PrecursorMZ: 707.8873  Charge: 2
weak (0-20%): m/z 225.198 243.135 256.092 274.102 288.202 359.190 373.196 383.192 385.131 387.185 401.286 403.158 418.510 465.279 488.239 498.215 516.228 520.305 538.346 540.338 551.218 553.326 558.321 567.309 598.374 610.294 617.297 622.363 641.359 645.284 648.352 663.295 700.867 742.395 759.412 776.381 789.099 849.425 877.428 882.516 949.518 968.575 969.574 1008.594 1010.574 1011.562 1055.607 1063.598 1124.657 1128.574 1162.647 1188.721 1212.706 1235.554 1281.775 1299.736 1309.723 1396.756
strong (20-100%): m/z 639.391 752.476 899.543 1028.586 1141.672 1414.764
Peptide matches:
  DSALEFLTHLIR | 99%
Modifications: none
Precursor mass error: -1.1 ppm
Share of listed intensity explained: 85%
From protein: Integrator complex assembly factor BRAT1 (Brat1, Q8C3R1)
Position in protein: 518-529
Protein's organism: Mus musculus
Labelled peaks: 1414.76 = p; 899.54 = y7; 1028.59 = y8; 752.48 = y6; 639.39 = y5; 1141.67 = y9; 538.35 = y4; 516.23 = b5; 256.09 = b3-H2O; 1212.71 = y10; 401.29 = y3; 1299.74 = y11; 387.19 = b4; 274.10 = b3; 1010.57 = y8-H2O; 663.30 = b6; 359.19 = a4; 776.38 = b7; 1011.56 = y8-NH3; 877.43 = b8; 288.20 = y2; 882.52 = y7-NH3; 622.36 = y5-NH3; 498.22 = b5-H2O; 465.28 = internal-LTHL; 645.28 = b6-H2O; 243.14 = internal-LE

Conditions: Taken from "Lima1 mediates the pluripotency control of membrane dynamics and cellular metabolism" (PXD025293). Sample from Mus musculus. Conditions of this sample: treatment: proximity-dependent biotinylation of Lima1 interactors; extract: anti-biotin antibody enrichment of biotinylated peptides. Cleavage enzyme: trypsin. Instrument = timsTOF Pro. Fragment m/z values are singly charged equivalents where a charge could be assigned, and as recorded otherwise.